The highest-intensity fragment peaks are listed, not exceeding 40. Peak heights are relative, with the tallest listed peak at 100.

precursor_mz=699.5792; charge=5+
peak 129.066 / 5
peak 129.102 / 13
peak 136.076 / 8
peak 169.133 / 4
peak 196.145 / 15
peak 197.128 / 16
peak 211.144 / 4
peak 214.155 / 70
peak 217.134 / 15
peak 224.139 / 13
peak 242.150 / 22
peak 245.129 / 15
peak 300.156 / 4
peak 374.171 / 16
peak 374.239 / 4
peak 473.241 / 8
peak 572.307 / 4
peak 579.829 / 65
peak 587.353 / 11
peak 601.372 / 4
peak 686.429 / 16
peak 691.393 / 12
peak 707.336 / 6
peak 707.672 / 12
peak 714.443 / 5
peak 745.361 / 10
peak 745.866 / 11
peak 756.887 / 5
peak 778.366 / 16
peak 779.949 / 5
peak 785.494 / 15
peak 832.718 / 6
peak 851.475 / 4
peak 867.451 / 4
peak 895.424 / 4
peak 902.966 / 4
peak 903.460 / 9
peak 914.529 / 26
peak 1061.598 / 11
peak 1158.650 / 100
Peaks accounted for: -
Match: no reliable match
Measured neutral mass: 3492.860 Da

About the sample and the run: The sample material stems from Dreissena rostriformis bugensis. Experimental condition: material: digestive gland. The proteins had been digested by trypsin. Note that the instrument was Q Exactive HF-X.